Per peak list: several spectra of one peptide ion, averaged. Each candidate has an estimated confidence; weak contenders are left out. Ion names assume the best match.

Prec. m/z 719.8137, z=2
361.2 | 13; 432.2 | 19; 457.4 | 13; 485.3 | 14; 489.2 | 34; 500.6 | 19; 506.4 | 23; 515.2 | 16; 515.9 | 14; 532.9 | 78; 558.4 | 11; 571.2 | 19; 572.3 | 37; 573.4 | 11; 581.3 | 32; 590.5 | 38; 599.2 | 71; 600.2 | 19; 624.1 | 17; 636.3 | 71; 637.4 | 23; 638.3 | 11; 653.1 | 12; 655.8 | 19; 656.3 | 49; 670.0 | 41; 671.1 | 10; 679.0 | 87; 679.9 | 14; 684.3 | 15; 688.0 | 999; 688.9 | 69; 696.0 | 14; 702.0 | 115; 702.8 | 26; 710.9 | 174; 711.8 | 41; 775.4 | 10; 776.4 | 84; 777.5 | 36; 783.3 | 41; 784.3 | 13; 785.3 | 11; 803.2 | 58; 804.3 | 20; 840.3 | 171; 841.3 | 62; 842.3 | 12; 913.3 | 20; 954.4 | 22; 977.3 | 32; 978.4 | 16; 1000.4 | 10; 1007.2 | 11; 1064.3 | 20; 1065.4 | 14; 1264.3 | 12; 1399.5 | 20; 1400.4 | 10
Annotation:
ion	m/z
precursor-H2O++	710.9
y8+	840.3
y10++	532.9
b6+	599.2
y6+	636.3
y8+ iso1	841.3
b8+	803.2
b7+	656.3
y7+	783.3
y9++	489.2
y9+	977.3
y6+ iso1	637.4
b8+ iso1	804.3
b6+ iso1	600.2
y4+	432.2
y9+ iso1	978.4
y7+ iso1	784.3
Proposed sequence: AGMDSHGFGM(+15.99)ASVR (prob. 99%)
Backbone bonds with an ion: 6 of 13

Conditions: The sample material stems from Escherichia coli. The data were collected using CID fragmentation. MS2 resolution: low (0.5 m/z tolerance).